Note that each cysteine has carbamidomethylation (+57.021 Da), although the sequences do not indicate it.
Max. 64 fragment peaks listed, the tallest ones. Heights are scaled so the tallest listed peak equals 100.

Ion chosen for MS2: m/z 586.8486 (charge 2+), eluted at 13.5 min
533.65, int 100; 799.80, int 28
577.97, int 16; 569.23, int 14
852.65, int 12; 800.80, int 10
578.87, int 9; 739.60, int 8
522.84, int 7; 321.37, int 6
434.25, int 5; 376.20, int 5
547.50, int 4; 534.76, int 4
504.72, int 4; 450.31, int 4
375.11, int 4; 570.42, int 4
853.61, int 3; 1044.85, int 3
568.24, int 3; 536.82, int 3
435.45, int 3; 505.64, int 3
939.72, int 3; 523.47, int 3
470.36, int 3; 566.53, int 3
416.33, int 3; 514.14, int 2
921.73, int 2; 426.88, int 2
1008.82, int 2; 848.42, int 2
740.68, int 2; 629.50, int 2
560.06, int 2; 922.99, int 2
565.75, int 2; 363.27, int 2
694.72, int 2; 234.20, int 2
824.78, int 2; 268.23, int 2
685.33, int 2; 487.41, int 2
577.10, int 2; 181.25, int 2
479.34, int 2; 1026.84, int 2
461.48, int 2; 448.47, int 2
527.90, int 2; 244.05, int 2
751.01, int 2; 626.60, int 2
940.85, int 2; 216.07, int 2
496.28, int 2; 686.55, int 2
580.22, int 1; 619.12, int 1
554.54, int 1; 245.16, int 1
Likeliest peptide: RKGHFLLSSK
How sure: almost certain
Modified residues: none; Formula: C53H89N17O13; Precursor mass error: +0.1 ppm; Matched intensity: 20%; Backbone bonds with an ion: 4 of 9; Source protein: E3 ubiquitin-protein ligase TRIM21 (TRIM21, P19474); Stretches of unproven order: R1-F5, S9-K10
Fragment ions: 234.20 (y2), 321.37 (y3), 434.25 (y4), 547.50 (y5), 577.97 (precursor-H2O++), 739.60 (b6), 740.68 (b6 isotope), 852.65 (b7), 853.61 (b7 isotope), 921.73 (b8-H2O), 939.72 (b8), 940.85 (b8 isotope), 1008.82 (b9-H2O)

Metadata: Origin (species): Homo sapiens. Sample details: extract: FLAG immunoprecipitate. Enzyme: trypsin. The mass spectrometer used for acquisition was LTQ Orbitrap XL. Fragment m/z values are accurate only to about 0.5.